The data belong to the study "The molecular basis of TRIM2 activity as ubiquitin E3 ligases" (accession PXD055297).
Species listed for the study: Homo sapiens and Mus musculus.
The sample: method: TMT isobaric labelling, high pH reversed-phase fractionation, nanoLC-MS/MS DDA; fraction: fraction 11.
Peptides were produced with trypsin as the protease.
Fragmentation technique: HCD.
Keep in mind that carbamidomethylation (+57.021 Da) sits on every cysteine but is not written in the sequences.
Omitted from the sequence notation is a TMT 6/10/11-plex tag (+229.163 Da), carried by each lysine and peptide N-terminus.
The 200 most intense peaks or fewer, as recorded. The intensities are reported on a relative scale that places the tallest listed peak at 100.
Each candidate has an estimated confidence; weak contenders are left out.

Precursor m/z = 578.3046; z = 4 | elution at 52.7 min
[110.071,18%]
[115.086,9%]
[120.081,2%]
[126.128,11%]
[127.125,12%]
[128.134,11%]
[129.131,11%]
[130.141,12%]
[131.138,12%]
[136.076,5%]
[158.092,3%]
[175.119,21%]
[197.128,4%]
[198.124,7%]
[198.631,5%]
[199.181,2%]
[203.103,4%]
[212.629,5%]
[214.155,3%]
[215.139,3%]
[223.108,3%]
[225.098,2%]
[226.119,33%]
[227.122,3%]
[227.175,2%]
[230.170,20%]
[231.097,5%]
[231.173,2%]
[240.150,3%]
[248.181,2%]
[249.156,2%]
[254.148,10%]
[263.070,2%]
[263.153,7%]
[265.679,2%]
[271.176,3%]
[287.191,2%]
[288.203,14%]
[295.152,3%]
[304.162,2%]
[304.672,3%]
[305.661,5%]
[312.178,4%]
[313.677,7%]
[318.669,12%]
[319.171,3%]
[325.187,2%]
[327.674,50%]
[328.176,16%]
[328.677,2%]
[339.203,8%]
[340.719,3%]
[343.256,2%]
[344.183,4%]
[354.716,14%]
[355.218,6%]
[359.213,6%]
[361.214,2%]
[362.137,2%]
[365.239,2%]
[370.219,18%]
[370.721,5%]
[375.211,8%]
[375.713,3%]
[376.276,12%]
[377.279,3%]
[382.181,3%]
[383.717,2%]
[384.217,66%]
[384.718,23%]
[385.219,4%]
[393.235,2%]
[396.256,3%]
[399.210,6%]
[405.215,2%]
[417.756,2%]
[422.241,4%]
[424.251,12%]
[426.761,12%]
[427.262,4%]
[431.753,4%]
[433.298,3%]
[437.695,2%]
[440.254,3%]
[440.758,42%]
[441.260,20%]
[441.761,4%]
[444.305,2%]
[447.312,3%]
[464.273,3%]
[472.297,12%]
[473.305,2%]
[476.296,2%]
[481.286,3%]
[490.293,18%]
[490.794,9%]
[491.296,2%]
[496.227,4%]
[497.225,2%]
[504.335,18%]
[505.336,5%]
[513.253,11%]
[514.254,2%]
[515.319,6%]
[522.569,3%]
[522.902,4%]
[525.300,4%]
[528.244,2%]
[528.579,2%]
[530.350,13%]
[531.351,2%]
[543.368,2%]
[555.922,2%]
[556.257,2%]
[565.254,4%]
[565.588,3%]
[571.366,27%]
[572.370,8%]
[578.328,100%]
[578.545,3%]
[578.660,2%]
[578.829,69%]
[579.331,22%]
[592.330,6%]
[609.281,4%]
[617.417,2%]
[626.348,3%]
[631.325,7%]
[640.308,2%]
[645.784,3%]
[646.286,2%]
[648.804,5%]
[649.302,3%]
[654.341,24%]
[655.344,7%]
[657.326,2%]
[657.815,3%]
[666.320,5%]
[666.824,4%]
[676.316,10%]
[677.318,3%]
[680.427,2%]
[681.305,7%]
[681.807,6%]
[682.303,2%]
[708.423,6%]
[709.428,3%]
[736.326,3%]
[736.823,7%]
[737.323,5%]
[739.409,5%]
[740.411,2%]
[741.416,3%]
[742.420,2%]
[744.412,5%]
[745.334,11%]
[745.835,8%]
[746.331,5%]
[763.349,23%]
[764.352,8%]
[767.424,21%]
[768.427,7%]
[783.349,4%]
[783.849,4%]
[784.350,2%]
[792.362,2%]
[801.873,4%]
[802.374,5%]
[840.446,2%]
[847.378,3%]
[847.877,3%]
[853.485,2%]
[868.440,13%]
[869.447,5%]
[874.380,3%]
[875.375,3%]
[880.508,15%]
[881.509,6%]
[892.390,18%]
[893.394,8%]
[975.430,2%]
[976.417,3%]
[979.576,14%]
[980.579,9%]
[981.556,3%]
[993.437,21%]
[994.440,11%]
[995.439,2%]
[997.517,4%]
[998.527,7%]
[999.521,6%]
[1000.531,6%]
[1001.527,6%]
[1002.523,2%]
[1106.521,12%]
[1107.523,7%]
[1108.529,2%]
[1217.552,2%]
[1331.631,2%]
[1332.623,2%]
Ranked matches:
  GHTEIIVPQLTESYNSHR (almost certain)
Mods: only the fixed ones | Chemical formula: C98[13C]4H161N28[15N]O32 | Calculated monoisotopic mass: 2309.1967 Da | Precursor error: -3.2 ppm | Share of listed intensity explained: 56% | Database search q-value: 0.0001 | Protein match: Ubiquitin-like modifier-activating enzyme 6 (Uba6, Q8C7R4) | Neutral mass: 2309.189 Da
Assignments: b5++ = 384.217; b4++ = 327.674; b6++ = 440.758; int. PQ = 226.119; b4 = 654.341; b5++ isotope = 384.718; y6 = 763.349; y1 = 175.119; b5 = 767.424; y8 = 993.437; b6++ isotope = 441.260; intact tag = 230.170; y7 = 892.390; Imm-H = 110.071; b7++ = 490.293; b4++ isotope = 328.176; b6 = 880.508; b7 = 979.576; b4-H2O++ = 318.669; reporter ion = 130.141; y9 = 1106.521; b2 = 424.251; reporter ion = 127.125; reporter ion = 131.138; reporter ion = 129.131; y8 isotope = 994.440; y6-H2O = 745.334; reporter ion = 128.134; y4 = 513.253; reporter ion = 126.128; y5 = 676.316; b3-H2O++ = 254.148; b7++ isotope = 490.794; b7 isotope = 980.579; y6 isotope = 764.352; y7 isotope = 893.394; b5-H2O++ = 375.211; int. PQL = 339.203; int. PQ-CO = 198.124; b3++ = 263.153; y9 isotope = 1107.523; b4 isotope = 655.344; b5 isotope = 768.427; y3 = 399.210; b6 isotope = 881.509; int. TE = 231.097; y11++ = 666.320; Imm-Y = 136.076; y6-H2O isotope = 746.331; b2++ = 212.629; b6-H2O++ = 431.753; int. VP = 197.128; y11++ isotope = 666.824; b5++ 2nd isotope = 385.219; int. TE-CO = 203.103; y2 = 312.178; y10-NH3++ = 609.281; int. TEI = 344.183; b3 = 525.300; b6++ 2nd isotope = 441.761; y4-NH3 = 496.227; y6++ = 382.181; y7-H2O = 874.380; int. PQ isotope = 227.122; int. LT = 215.139; a2 = 396.256; y1-NH3 = 158.092; b7-H2O++ = 481.286; int. PQLT = 440.254; b5-H2O++ isotope = 375.713; y8-NH3 = 976.417; y5 isotope = 677.318; b4-H2O++ isotope = 319.171; a4 = 626.348; y2-NH3 = 295.152; y8 2nd isotope = 995.439; int. II-CO = 199.181; y4-NH3 isotope = 497.225; y11 = 1331.631; int. VPQ = 325.187; intact tag isotope = 231.173; b1 = 287.191; b7++ 2nd isotope = 491.296; y7-H2O++ = 437.695; b4++ 2nd isotope = 328.677; int. II = 227.175; y8-H2O = 975.430; y4 isotope = 514.254; y10-NH3 = 1217.552; y9 2nd isotope = 1108.529; int. SH = 225.098